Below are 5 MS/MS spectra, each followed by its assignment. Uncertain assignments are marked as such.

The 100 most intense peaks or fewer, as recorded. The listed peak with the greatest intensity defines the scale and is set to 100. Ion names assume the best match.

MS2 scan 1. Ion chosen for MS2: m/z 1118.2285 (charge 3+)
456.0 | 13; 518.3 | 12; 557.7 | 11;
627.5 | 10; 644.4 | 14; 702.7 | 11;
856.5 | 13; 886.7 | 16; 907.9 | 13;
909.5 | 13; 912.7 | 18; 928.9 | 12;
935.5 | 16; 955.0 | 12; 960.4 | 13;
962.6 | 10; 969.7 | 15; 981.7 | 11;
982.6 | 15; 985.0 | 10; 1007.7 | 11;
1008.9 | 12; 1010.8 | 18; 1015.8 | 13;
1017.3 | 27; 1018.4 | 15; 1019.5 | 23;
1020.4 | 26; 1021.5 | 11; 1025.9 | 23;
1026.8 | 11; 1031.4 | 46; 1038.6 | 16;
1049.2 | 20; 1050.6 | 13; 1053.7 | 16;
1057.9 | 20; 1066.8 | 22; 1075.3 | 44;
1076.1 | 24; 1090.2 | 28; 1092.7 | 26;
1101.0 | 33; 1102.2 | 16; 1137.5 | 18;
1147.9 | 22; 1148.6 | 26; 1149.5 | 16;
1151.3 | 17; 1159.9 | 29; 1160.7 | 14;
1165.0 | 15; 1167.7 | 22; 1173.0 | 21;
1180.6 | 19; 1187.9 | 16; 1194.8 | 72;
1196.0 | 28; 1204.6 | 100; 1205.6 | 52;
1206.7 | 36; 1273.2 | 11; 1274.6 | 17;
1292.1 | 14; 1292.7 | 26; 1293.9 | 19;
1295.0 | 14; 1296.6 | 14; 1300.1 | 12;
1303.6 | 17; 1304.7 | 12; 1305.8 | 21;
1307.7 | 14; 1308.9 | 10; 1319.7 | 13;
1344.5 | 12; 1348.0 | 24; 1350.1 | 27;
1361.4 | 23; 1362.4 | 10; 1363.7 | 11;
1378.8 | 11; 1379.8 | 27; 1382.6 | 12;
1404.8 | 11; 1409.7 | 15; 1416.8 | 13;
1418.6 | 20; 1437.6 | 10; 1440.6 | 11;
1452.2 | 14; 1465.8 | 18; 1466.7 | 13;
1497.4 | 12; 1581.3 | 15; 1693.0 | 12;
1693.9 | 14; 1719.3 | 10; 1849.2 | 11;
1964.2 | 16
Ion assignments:
1204.6,y14+
1205.6,y14+ isotope
1075.3,b22++
1025.9,b21++
1019.5,y11+
1167.7,b25++
1180.6,b12+
912.7,b19++
1303.6,y15+
1416.8,y16+
518.3,y6+
1304.7,y15+ isotope
1497.4,b32++
1404.8,b15-H2O+
962.6,y10+
Proposed sequence: TTIHGLGGNDTLKGGATNDILVGGAGDDTLTGAGGR
Match probability: 0.90
PTMs: none
Matched intensity: 21%
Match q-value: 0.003
Observed mass: 3351.664 Da
Stretches of unproven order: T1-L12, K13-D19, G23-A25, D27-L30, T31-G32, A33-R36

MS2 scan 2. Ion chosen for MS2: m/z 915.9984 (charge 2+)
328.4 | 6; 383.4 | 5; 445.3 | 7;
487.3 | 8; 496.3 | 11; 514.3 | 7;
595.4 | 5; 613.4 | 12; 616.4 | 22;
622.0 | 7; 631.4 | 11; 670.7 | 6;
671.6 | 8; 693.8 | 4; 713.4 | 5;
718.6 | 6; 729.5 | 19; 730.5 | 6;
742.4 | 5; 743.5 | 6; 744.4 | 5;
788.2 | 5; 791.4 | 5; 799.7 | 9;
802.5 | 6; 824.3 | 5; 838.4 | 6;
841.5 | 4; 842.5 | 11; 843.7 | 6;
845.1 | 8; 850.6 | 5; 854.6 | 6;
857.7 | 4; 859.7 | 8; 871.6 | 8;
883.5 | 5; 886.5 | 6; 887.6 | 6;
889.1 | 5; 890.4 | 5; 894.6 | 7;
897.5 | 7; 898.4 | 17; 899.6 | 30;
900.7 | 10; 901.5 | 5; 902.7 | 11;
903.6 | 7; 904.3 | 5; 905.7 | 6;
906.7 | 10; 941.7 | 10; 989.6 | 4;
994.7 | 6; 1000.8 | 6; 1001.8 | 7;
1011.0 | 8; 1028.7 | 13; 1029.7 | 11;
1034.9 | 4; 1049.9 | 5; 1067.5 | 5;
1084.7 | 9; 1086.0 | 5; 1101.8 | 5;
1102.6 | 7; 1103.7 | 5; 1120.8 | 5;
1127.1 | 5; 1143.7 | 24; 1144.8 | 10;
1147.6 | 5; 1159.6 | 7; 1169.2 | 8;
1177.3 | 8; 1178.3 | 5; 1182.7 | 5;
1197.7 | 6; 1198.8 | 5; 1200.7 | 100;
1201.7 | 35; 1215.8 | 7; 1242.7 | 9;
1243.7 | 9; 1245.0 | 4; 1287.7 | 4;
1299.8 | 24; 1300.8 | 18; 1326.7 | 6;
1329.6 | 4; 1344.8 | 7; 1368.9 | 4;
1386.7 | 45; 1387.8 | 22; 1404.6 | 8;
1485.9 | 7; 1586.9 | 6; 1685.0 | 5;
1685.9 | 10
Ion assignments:
1200.7,y11+
1386.7,y13+
1201.7,y11+ isotope
899.6,y8+
1299.8,y12+
1143.7,y10+
1387.8,y13+ isotope
616.4,y5+
729.5,y6+
1300.8,y12+ isotope
1028.7,y9+
613.4,b6-H2O+
631.4,b6+
842.5,y7+
1144.8,y10+ isotope
900.7,y8+ isotope
1084.7,b11-H2O+
487.3,y4+
514.3,b5-H2O+
1102.6,b11+
1485.9,y14+
445.3,b4+
1344.8,b13+
1215.8,b12+
743.5,y14++
730.5,y6+ isotope
1326.7,b13-H2O+
1197.7,b12-H2O+
843.7,y7+ isotope
1182.7,y11-H2O+
1103.7,b11+ isotope
1685.0,b16+
850.6,y16++
1198.8,b12-H2O+ isotope
989.6,b10+
Proposed sequence: MTIVSVGDEGIIEQIVK
Match probability: 0.99
PTMs: none
Matched intensity: 55%
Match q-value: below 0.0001
Observed mass: 1829.982 Da
Stretches of unproven order: T2-I3, Q14-V16

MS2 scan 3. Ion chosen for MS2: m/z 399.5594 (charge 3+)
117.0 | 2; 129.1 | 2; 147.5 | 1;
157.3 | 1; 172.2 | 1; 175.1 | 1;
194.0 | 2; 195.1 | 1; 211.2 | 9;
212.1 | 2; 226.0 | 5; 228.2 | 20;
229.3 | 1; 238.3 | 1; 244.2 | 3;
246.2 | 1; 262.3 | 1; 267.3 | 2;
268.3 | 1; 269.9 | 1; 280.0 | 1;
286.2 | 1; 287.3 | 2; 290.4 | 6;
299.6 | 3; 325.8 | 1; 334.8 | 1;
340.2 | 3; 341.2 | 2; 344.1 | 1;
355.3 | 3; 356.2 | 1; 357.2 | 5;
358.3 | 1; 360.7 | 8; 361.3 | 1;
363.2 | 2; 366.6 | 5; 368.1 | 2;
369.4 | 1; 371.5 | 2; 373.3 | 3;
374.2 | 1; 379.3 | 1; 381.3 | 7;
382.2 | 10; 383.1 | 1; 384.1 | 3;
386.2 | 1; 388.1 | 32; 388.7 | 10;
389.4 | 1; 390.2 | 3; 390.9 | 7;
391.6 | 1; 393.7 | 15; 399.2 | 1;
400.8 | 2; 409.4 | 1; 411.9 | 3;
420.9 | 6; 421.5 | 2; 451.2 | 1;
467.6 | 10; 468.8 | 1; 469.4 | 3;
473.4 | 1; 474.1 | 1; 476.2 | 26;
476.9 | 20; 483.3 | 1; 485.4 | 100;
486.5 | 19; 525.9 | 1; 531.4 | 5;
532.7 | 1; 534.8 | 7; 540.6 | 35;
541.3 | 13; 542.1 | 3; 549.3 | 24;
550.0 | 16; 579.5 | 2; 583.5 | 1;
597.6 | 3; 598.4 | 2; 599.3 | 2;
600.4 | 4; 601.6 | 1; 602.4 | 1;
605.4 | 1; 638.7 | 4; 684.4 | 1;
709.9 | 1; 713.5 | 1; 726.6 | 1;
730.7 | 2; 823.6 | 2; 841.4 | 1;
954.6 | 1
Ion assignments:
485.4,y9++
540.6,y10-H2O++
549.3,y10++
228.2,b2+
393.7,parent-H2O+++
211.2,b2-NH3+
420.9,y8++
357.2,b3+
600.4,b6+
355.3,y3-NH3+
244.2,y2+
340.2,b3-NH3+
469.4,y4+
597.6,y5+
129.1,y1-H2O+
358.3,b3+ isotope
356.2,y3-NH3+ isotope
Proposed sequence: VQEGADKPKPK
Match probability: 0.99
PTMs: none
Matched intensity: 45%
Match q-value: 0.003
Observed mass: 1195.656 Da
Stretches of unproven order: G4-D6, P8-K9, P10-K11

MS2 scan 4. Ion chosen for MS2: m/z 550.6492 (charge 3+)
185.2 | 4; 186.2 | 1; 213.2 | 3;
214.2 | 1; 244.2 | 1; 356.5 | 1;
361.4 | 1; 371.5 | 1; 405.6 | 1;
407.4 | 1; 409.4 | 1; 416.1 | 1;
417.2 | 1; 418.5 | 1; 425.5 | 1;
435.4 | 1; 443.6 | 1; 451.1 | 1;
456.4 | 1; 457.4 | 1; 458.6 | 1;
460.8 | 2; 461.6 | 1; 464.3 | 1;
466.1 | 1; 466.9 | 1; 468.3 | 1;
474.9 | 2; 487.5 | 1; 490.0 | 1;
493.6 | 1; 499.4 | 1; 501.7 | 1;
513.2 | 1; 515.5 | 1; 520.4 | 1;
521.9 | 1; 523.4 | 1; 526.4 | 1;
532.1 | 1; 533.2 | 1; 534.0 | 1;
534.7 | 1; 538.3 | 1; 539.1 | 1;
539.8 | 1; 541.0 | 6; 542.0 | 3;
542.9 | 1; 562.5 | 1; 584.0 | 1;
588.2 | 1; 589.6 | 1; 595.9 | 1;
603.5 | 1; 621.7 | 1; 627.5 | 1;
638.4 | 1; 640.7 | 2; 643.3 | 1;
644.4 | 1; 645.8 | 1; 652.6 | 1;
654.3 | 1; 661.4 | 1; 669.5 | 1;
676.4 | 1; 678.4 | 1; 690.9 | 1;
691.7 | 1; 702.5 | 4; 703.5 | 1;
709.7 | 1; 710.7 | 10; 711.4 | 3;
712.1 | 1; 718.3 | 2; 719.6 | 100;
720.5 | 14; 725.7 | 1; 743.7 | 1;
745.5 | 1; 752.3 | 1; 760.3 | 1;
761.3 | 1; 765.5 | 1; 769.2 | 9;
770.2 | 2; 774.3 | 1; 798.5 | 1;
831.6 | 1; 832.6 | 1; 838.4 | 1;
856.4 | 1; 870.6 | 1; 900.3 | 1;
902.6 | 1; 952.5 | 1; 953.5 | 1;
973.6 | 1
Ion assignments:
719.6,y13++
710.7,y13-H2O++
769.2,y14++
185.2,a2+
702.5,y6+
213.2,b2+
640.7,y11++
703.5,y6+ isotope
Proposed sequence: IVGTIHNNVNQITVK
Match probability: 0.90
PTMs: none
Matched intensity: 65%
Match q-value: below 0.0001
Observed mass: 1648.926 Da
Stretches of unproven order: G3-T4, I5-V9, N10-K15

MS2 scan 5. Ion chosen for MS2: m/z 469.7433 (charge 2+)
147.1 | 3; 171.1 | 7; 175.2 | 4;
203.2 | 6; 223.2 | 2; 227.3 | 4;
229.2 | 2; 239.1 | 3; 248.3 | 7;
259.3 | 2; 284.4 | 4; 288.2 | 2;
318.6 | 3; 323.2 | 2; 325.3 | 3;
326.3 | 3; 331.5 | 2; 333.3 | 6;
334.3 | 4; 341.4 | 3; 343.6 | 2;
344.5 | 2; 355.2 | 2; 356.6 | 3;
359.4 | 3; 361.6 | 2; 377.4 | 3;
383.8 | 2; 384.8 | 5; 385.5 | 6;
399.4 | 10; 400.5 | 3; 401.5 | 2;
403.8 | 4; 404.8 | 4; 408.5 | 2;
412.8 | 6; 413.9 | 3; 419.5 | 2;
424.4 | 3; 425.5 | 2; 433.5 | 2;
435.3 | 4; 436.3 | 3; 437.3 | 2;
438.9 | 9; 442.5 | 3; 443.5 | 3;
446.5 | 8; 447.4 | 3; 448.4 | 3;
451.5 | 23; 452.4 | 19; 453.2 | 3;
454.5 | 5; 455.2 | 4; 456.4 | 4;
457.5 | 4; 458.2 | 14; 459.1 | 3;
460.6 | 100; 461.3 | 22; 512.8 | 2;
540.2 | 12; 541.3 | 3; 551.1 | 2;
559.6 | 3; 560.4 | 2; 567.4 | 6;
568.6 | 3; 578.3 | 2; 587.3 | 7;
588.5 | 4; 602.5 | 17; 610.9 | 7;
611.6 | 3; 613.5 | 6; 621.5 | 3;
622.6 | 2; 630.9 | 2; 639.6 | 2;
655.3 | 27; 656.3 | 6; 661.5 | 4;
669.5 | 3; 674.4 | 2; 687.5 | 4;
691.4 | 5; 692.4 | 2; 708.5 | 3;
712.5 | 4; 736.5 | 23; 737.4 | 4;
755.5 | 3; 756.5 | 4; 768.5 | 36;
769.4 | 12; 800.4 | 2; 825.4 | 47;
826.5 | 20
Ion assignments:
460.6,parent-H2O++
825.4,y7+
768.5,y6+
655.3,y5+
826.5,y7+ isotope
540.2,y4+
769.4,y6+ isotope
399.4,b4+
248.3,y2+
171.1,b2+
656.3,y5+ isotope
691.4,b6+
147.1,y1+
377.4,y3+
400.5,b4+ isotope
541.3,y4+ isotope
692.4,b6+ isotope
Proposed sequence: IGLDYETK
Match probability: 0.50
Close rivals: LGLDYETK 0.50
The sequence fits with Ile and with Leu.
Observed mass: 937.472 Da

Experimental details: The study's record names Bathymodiolus thermophilus and Bathymodiolus azoricus. The sample: material: gill tissue. Proteins were cut into peptides with trypsin. Fragments were measured at unit resolution, so match them within 0.5 m/z.